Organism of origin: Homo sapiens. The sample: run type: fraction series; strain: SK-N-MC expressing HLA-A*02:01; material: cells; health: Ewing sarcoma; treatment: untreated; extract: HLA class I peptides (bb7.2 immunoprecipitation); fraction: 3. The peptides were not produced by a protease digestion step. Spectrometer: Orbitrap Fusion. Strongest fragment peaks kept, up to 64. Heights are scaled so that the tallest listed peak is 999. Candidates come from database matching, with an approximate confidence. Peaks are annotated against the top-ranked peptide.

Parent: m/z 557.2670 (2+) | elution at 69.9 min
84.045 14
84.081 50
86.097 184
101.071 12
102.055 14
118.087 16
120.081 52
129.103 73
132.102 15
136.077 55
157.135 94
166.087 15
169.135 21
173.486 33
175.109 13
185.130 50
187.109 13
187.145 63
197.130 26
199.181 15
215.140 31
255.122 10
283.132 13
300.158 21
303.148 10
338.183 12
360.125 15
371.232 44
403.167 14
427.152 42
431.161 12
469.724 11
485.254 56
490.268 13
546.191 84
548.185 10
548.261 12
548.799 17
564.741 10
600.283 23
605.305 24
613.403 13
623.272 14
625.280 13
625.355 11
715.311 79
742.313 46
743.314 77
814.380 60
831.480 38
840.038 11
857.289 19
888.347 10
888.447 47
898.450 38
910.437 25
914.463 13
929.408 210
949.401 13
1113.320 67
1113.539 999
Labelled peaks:
mz,ion
86.097,immonium L/I
120.081,immonium F
136.077,immonium Y
157.135,a2+
166.087,y1+
185.130,b2+
300.158,b3+
485.254,y3+
548.261,precursor-H2O++
600.283,y4+
715.311,y5+
814.380,y6+
929.408,y7+
Candidate sequences:
1) ALDVDDYRF [99%]
Mods: none
Elemental formula: C50H72N12O17
Error: +5.0 ppm
Bond coverage: 6 of 8
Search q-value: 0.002
Protein: 2-oxoglutarate and iron-dependent oxygenase JMJD4 (JMJD4, Q9H9V9)
Organism: Homo sapiens